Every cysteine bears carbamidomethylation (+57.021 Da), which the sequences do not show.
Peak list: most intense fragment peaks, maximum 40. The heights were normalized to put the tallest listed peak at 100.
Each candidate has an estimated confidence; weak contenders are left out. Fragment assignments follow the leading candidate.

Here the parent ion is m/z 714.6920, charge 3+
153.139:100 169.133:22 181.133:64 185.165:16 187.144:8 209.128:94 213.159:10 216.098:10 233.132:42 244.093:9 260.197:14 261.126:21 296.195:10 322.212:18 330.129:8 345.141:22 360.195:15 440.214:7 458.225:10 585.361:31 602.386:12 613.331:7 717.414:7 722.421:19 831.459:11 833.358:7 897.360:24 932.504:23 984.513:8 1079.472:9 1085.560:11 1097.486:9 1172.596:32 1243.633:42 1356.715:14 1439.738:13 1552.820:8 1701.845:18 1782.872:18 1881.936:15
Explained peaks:
m/z 187.144: y3²⁺
m/z 233.132: a2
m/z 244.093: DGA internal
m/z 260.197: y2
m/z 261.126: b2
m/z 296.195: b3-CH4SO
m/z 330.129: VDD internal
m/z 345.141: DGAT internal
m/z 360.195: b3
m/z 585.361: y6-NH3
m/z 602.386: y6
m/z 717.414: y7
m/z 831.459: y8
m/z 897.360: b8
m/z 932.504: y9
m/z 1079.472: b10-H2O
m/z 1097.486: b10
m/z 1439.738: y14
m/z 1552.820: y15
m/z 1782.872: y17
m/z 1881.936: y18
Call: M(ox)LVDDIGDVTITNDGATILK with a sodium ion in place of a proton (+21.982 Da); the site is not settled
How sure: probable, 90%
Source protein: T-complex protein 1 subunit alpha (Tcp1, P11983)
Position in protein: 44-63
Taxon: Mus musculus
Measured neutral mass: 2141.054 Da

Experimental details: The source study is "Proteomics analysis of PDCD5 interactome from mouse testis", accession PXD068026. The biological material was derived from Mus musculus. Conditions of this sample: material: testis; genotype: wild type; extract: PDCD5 immunoprecipitate. The sample was digested using trypsin. The data come from Q Exactive Plus. Fragment m/z values are singly charged equivalents where a charge could be assigned, and as recorded otherwise.